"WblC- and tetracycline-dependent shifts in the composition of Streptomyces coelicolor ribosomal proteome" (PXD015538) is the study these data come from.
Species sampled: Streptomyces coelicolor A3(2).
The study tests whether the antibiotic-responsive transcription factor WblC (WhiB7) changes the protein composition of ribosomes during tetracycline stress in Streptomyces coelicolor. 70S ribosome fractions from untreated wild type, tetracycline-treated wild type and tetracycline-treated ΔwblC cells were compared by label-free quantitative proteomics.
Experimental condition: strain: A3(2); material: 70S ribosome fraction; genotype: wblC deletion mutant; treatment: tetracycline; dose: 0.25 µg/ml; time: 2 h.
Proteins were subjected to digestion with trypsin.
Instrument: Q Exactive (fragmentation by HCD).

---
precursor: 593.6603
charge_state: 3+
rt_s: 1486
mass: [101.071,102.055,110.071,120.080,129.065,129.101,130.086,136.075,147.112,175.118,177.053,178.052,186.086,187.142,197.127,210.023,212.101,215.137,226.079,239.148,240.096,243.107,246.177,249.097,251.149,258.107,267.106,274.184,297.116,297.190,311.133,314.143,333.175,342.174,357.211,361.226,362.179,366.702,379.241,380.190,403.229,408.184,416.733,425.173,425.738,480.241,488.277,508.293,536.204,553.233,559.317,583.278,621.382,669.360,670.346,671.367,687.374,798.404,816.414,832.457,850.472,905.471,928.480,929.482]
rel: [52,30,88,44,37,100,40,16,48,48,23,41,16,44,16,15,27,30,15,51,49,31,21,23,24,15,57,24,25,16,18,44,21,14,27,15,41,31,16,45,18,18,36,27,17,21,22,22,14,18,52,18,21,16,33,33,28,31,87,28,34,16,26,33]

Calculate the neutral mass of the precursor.
1777.959 Da; that is (m/z − 1.00728) times 3.

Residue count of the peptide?
Peptide length = 15 residues.

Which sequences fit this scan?
KIHEIQTIEQANQVK
Assignment confidence: firm, 99%

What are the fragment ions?
147.112 [y1], 246.177 [y2], 488.277 [y4], 559.317 [y5], 687.374 [y6], 816.414 [y7], 929.482 [y8], 379.241 [b3], 508.293 [b4], 621.382 [b5], 850.472 [b7], 425.738 [b7++], 129.101 [y1-H2O], 130.086 [y1-NH3], 357.211 [y3-NH3], 670.346 [y6-NH3], 798.404 [y7-H2O], 361.226 [b3-H2O], 366.702 [b6-NH3++], 832.457 [b7-H2O], 416.733 [b7-H2O++], 314.143 [internal-QAN], 342.174 [internal-NQV], 362.179 [internal-IHE-H2O], 380.190 [internal-IHE], 101.071 [imm(Q)], 102.055 [imm(E)], 110.071 [imm(H)]